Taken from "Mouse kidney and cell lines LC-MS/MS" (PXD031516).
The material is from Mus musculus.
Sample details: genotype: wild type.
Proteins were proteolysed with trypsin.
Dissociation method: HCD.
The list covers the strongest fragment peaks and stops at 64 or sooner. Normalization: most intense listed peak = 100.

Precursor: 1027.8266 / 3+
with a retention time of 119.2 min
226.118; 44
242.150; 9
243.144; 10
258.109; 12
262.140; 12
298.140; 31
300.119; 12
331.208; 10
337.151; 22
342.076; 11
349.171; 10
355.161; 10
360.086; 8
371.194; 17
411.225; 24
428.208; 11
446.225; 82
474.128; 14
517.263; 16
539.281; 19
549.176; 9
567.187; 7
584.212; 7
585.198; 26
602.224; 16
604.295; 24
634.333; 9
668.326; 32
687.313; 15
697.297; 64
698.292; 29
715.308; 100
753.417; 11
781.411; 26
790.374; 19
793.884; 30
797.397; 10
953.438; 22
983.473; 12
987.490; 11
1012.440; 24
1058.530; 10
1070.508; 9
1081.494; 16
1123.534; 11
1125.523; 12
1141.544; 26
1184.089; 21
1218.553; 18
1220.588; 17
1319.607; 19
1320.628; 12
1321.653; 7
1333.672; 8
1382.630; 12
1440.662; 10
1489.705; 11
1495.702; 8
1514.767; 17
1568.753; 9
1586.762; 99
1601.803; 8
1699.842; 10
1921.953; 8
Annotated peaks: 262.140: y2 | 349.171: y3 | 446.225: y4 | 517.263: y5 | 604.295: y6 | 790.374: y7 | 953.438: y8 | 1081.494: y9 | 1218.553: y10 | 1319.607: y11 | 1489.705: y13 | 1586.762: y14 | 793.884: y14^2+ | 1699.842: y15 | 1184.089: y21^2+ | 360.086: b3 | 474.128: b4 | 602.224: b5 | 715.308: b6 | 1012.440: b9 | 1125.523: b10 | 1382.630: b12 | 1495.702: b13 | 1568.753: y14-H2O | 342.076: b3-H2O | 584.212: b5-H2O | 585.198: b5-NH3 | 697.297: b6-H2O | 687.313: a6 | 242.150: int(LQ) | 243.144: int(NK) | 258.109: int(QE) | 298.140: int(PAE) | 300.119: int(PSD) | 371.194: int(ELQ) | 411.225: int(LPAE) | 539.281: int(PAELQ) | 634.333: int(PGLTHQ) | 668.326: int(PAELQE)
Matches:
1. C[Pyro-carbamidomethyl]SENKLPAELQELPGLTHQYWSAPSDK	70%
Neutral mass: 3080.458 Da